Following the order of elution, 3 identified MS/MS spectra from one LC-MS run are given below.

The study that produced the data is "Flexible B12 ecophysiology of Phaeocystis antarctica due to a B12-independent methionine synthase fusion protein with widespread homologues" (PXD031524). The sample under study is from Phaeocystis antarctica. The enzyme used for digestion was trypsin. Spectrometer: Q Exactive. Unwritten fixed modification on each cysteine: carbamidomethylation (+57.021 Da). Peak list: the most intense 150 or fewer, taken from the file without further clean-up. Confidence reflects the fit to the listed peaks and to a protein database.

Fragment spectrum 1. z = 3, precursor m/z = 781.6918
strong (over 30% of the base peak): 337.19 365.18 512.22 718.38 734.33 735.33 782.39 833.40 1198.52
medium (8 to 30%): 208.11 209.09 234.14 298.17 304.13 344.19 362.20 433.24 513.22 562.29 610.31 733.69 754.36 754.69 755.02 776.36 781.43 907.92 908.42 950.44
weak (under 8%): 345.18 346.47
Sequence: QPGVM(+15.99)VGM(+15.99)GQKDSYVGDEAQSK
Assignment confidence: strong
Other candidates: none in contention
Bonds covered: 8 of 21
Peak annotations: 234.14 = y2, 362.20 = y3, 433.24 = y4, 562.29 = y5, 734.33 = y7, 833.40 = y8, 1198.52 = y11, 907.92 = y17^2, 344.19 = y3-H2O, 345.18 = y3-NH3, 208.11 = b2-H2O, 209.09 = b2-NH3, 365.18 = b4-NH3, 512.22 = b5-NH3, 610.31 = b6-H2O, 304.13 = internal GVM(+15.99), 513.22 = b5-NH3 M+1, 735.33 = y7 M+1, 908.42 = y17^2 M+1

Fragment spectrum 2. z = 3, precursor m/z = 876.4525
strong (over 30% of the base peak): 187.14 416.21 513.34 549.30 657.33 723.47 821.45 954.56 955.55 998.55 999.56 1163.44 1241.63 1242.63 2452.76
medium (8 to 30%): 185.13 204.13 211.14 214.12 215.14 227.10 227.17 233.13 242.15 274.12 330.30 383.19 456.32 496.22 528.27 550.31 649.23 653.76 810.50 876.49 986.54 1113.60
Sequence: AAAEGGVTPM(+15.99)EQM(+15.99)LAALGSSPLGPLVK
Assignment confidence: strong
Other candidates: none in contention
Bonds covered: 6 of 26
Peak annotations: 456.32 = y4, 513.34 = y5, 723.47 = y7, 810.50 = y8, 954.56 = y10, 214.12 = b3, 242.15 = internal ALG, 649.23 = internal PM(+15.99)EQM(+15.99), 955.55 = y10 M+1

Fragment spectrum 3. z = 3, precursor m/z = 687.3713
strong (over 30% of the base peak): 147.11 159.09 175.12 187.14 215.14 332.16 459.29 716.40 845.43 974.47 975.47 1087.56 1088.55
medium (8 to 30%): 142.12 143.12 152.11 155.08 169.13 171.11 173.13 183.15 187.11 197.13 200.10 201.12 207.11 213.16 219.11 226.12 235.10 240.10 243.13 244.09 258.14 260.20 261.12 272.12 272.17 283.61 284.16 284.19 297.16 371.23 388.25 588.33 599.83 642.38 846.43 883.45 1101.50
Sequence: LTSAVGLLAM(+15.99)LEEQEAQIK
Assignment confidence: very strong
Other candidates: none in contention
Bonds covered: 10 of 18
Peak annotations: 147.11 = y1, 260.20 = y2, 388.25 = y3, 459.29 = y4, 588.33 = y5, 845.43 = y7, 974.47 = y8, 1087.56 = y9, 215.14 = b2, 642.38 = b7, 371.23 = y3-NH3, 197.13 = b2-H2O, 284.16 = b3-H2O, 187.14 = a2, 143.12 = internal AV-CO, 171.11 = internal AV, 200.10 = internal AQ, 243.13 = internal LE, 258.14 = internal SAV, 261.12 = internal M(+15.99)L, 284.19 = internal GLL, 332.16 = internal LAM(+15.99), 1088.55 = y9 M+1